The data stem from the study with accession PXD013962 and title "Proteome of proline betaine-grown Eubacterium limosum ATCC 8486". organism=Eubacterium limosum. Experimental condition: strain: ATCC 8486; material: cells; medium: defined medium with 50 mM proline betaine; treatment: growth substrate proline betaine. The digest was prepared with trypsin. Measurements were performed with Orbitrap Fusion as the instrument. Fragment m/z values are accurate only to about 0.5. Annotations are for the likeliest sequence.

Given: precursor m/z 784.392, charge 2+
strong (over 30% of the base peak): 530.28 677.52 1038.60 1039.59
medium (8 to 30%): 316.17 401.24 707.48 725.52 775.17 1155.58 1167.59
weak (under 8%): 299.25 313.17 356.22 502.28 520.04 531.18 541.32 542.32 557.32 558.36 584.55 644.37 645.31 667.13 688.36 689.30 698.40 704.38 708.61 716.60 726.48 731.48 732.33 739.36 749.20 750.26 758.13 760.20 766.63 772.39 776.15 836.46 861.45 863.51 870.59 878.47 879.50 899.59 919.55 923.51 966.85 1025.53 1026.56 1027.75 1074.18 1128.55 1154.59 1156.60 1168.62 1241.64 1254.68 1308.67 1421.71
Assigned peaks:
- b3, 401.24
- a4, 502.28
- b4, 530.28
- b4 M+1, 531.18
- y11 2+, 677.52
- b6, 698.40
- y6, 707.48
- y6 M+1, 708.61
- p-H2O 2+, 775.17
- b7, 861.45
- y7, 870.59
- y8-H2O, 923.51
- y9, 1038.60
- y9 M+1, 1039.59
- y10, 1167.59
- y10 M+1, 1168.62
- b11, 1308.67
- b12, 1421.71
Assignment: DVWEPAYYNAVLK 99%
Mods: none
Elemental formula: C75H106N16O21
Theoretical neutral mass: 1566.7718 Da
Share of listed intensity explained: 59%
Observed mass: 1566.769 Da
Order not shown by the fragments: D1-V2, P5-A6, Y8-V11